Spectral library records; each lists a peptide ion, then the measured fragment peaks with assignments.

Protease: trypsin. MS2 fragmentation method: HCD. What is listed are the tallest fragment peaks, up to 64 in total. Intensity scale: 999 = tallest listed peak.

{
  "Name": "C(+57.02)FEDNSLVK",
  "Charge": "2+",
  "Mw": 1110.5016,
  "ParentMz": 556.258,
  "ms2": [[110.071,22],[116.016,21],[120.081,101,"immonium F"],[129.102,79,"y(1)-H2O"],[130.086,79,"y(1)-NH3"],[133.043,240,"a(1)"],[147.113,184,"y(1)"],[148.507,19],[161.038,36],[169.097,19],[175.119,52],[178.316,124],[178.323,35],[189.102,79],[216.097,29],[217.097,52],[223.155,19],[230.077,20,"internal DN"],[235.090,64],[246.181,150,"y(2)"],[262.100,23],[263.084,245],[280.111,999,"a(2)"],[282.180,23],[291.079,62],[308.106,126,"b(2)"],[315.166,23,"internal NSL"],[341.108,21,"internal EDN-H2O"],[359.119,18,"internal EDN"],[359.265,50,"y(3)"],[410.130,33],[412.183,37],[428.141,51],[430.193,27,"internal DNSL"],[437.148,61,"b(3)"],[446.151,40,"internal EDNS"],[446.297,56,"y(4)"],[452.224,20],[523.215,31],[531.241,20],[539.337,32],[541.224,69],[547.252,129,"prec-H2O++"],[559.236,53],[560.340,146,"y(5)"],[640.294,19],[641.276,19],[647.329,30],[675.366,337,"y(6)"],[681.301,24],[690.846,44],[691.348,48],[718.214,27],[735.239,52,"b(6)-H2O"],[736.225,47,"b(6)-NH3"],[753.251,32,"b(6)"],[781.345,20],[782.349,51],[786.398,154,"y(7)-H2O"],[804.409,890,"y(7)"],[848.325,30,"b(7)-H2O"],[852.420,29],[895.431,28],[951.476,287,"y(8)"]]
}
Est. probability: 99%